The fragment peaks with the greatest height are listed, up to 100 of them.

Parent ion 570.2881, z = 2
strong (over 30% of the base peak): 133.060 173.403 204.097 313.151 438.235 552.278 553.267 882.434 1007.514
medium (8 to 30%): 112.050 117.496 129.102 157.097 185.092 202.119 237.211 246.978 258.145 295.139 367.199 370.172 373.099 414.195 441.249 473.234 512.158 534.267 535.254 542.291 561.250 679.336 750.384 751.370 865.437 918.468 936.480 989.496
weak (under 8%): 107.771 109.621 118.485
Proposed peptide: GVTPSQPPTAAN 99%
Elemental formula: C48H78N14O18
Theoretical neutral mass: 1138.5619 Da
Bonds covered: 6 of 11
Protein: Uncharacterized protein (FEAC_00890, A0A0D8FYY8)
Protein's organism: Ferrimicrobium acidiphilum
Peptide ends: one end was not made by the enzyme
Order not fixed by the main ion series: G1-V2, P4-P7, P8-T9
Fragment ions:
133.06,y1
552.28,b6-H2O
313.15,PSQ internal
882.43,y9
438.24,PPTAA internal
1007.51,b11
204.10,y2
473.23,y5
295.14,PSQ-H2O internal
258.15,b3
367.20,PPTA internal
157.10,b2
989.50,b11-H2O
936.48,b10
129.10,a2
865.44,b9
918.47,b10-H2O
414.20,TPSQ internal
185.09,PS internal

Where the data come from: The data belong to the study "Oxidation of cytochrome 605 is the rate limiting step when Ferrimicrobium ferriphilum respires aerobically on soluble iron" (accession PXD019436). The sample analysed here came from Ferrimicrobium acidiphilum DSM 19497. Conditions of this sample: strain: DSM 19497; material: cells. Proteolytic enzyme: trypsin. The peptide ions were fragmented by HCD; the mass spectrometer was Orbitrap Fusion.